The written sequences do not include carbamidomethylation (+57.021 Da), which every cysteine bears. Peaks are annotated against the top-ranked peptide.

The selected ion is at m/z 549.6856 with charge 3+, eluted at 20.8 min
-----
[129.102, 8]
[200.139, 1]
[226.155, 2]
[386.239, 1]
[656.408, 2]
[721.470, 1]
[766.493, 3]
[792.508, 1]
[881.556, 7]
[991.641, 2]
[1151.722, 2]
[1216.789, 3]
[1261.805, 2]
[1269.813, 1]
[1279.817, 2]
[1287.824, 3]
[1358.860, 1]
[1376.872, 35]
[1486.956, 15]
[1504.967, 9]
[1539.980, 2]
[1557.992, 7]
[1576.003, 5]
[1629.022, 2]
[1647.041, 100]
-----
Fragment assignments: 386.24 -> y(4) | 656.41 -> y(7) | 881.56 -> y(9) | 1151.72 -> y(12) | 1279.82 -> y(13) | 1376.87 -> y(14) | 1504.97 -> y(15) | 1576.00 -> y(16) | 766.49 -> b(8) | 991.64 -> b(10) | 1261.81 -> b(13) | 1358.86 -> b(14) | 1486.96 -> b(15) | 1557.99 -> b(16) | 1539.98 -> b(16)-H2O | 1647.04 -> precursor | 200.14 -> int AK | 226.16 -> int KP
Potential peptides:
1) AAKPKAAKPKAAKPKAA, confident
PTMs: none | Molecular formula: C75H135N23O18 | Precursor error: -0.3 ppm | Intensity explained: 91% | Bond coverage: 11 of 16 | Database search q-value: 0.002 | Protein match: Histone H1.5 (H1-5, P16401) | Observed mass: 1646.035 Da | Residues whose order the peaks leave open: A6-K8, P9-K10, A11-K13

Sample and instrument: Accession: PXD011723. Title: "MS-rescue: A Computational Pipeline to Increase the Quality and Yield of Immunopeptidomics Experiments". The material is from Homo sapiens. Sample details: strain: Jurkat; material: cells; health: T-cell acute lymphoblastic leukemia; treatment: lysis with sodium deoxycholate; dose: 0.25% (w/v); extract: HLA class I immunoprecipitation (W6/32); fraction: pooled even fractions. The peptides were analyzed without enzymatic digestion. MS used: Orbitrap Fusion Lumos.